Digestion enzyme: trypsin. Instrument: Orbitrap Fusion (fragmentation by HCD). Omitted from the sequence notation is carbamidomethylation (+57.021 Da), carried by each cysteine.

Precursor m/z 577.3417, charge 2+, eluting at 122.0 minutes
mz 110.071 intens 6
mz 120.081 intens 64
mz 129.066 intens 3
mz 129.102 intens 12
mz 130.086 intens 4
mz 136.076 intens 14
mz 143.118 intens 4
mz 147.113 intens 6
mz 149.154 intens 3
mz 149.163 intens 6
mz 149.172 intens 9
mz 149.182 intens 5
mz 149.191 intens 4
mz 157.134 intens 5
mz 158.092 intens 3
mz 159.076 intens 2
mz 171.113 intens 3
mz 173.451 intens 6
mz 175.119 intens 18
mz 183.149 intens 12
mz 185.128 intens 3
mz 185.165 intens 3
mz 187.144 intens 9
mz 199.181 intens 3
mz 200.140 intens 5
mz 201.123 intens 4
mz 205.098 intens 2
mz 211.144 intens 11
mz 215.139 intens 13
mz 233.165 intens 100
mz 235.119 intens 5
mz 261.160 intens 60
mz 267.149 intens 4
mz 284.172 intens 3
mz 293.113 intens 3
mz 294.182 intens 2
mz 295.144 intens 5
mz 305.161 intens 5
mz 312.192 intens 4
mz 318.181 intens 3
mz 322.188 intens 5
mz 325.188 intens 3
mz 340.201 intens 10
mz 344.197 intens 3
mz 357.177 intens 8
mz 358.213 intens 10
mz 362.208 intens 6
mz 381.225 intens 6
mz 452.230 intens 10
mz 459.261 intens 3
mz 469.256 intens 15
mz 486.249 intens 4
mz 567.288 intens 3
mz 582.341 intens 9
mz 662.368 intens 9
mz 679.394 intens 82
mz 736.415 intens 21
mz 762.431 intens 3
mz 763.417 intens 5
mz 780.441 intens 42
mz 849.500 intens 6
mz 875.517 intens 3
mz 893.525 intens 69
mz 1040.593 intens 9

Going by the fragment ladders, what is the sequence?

With a charge of 2+, the precursor at m/z 577.3417 amounts to 1152.669 Da as a neutral molecule.

y series (read from the C-terminus; start 19.018, water plus a proton):
y1 175.119: +156.101 = R
y2 322.188: +147.069 = F
y3 469.256: +147.068 = F
y4 582.341: +113.085 = L/I
y5 679.394: +97.053 = P
y6 780.441: +101.047 = T
y7 893.525: +113.084 = L/I
y8 1040.593: +147.068 = F
MH+ exceeds the last y ion by 113.08, corresponding to L/I

So the match is LFITPIFFR, and its mass works out to 1152.670 Da. Note that the steps do not separate L from I.

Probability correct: 0.99
Ion assignments: Imm-F at 120.081; y1-NH3 at 158.092; y1 at 175.119; internal PI-CO at 183.149; internal IT-CO at 187.144; internal PI at 211.144; internal IT at 215.139; a2 at 233.165; b2 at 261.160; internal FF-CO at 267.149; internal ITP-H2O at 294.182; internal FF at 295.144; y2-NH3 at 305.161; internal ITP at 312.192; y2 at 322.188; y5++ at 340.201; internal FIT-H2O at 344.197; internal PIF at 358.213; internal FIT at 362.208; y3-NH3 at 452.230; internal FITP at 459.261; y3 at 469.256; y4 at 582.341; y5-NH3 at 662.368; y5 at 679.394; y6-H2O at 762.431; y6-NH3 at 763.417; y6 at 780.441; y7-H2O at 875.517; y7 at 893.525; y8 at 1040.593